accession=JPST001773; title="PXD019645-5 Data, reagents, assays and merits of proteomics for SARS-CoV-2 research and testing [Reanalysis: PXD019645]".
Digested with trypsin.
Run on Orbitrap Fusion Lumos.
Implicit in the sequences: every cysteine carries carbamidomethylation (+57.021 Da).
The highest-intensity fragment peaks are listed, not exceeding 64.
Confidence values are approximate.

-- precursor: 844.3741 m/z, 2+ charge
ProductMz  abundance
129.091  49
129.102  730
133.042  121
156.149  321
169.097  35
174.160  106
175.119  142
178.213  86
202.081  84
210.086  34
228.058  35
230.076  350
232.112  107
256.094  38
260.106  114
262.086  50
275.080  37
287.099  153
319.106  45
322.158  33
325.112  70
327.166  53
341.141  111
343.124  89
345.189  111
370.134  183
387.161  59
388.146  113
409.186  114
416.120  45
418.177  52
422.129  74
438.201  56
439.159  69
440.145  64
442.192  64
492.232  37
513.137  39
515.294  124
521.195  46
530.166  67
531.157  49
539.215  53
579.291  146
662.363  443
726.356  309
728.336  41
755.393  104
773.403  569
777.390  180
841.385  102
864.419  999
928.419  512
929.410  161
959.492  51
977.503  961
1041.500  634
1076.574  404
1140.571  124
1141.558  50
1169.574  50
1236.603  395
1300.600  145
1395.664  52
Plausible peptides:
* NDGTCVISDFGLSM(ox)R (very high, 99%)
Chemical formula: C68H110N20O26S2; Calculated mass: 1686.7342 Da; Matched intensity: 65%
Ions assigned:
mz,ion
133.042,immonium C(cam)
175.119,y1
202.081,a2
230.076,b2
287.099,b3
319.106,internal-GTC
322.158,y2
345.189,y3-CH4SO
370.134,b4-H2O
388.146,b4
409.186,y3
418.177,internal-GTCV
515.294,y5-CH4SO
530.166,b5-H2O
579.291,y5
662.363,y6-CH4SO
726.356,y6
777.390,y7-CH4SO
841.385,y7
864.419,y8-CH4SO
928.419,y8
977.503,y9-CH4SO
1041.500,y9
1076.574,y10-CH4SO
1140.571,y10
1236.603,y11-CH4SO
1300.600,y11